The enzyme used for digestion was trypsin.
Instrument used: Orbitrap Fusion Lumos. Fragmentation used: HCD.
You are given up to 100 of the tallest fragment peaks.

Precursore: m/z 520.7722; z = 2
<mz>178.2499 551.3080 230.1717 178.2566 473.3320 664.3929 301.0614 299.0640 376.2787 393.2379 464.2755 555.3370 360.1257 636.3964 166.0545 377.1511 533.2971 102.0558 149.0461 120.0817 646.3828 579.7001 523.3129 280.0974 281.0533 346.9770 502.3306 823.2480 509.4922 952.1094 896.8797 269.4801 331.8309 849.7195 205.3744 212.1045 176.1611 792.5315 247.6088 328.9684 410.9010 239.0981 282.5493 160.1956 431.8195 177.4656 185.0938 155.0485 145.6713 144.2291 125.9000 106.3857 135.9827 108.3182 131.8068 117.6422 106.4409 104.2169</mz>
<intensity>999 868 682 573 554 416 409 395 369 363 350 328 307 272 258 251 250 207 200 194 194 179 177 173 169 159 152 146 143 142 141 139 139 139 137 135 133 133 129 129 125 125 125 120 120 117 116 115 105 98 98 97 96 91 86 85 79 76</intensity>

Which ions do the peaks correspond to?
y1	166.0545
y2	280.0974
y3	377.1511
b1	393.2379
b2	464.2755
b3	551.3080
b4	664.3929
y1-CH4SO	102.0558
y3-NH3	360.1257
b3-H2O	533.2971
b4-H2O	646.3828
a3	523.3129
a4	636.3964
intact tag	230.1717

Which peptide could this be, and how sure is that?
[TMT6plex]-YASLPNM[Oxidation]
Assignment confidence: confident
Competing matches: none found

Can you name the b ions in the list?
b1, b2, b3 and b4.

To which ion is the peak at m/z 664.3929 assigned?
At m/z 664.3929 the ion is b4, which denotes the first 4 residues (YASL), charge 1+.

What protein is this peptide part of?
Electron transfer flavoprotein small subunit (Dhaf_2776, B8FX81), residues 190 to 196.

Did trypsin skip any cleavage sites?
The peptide contains none.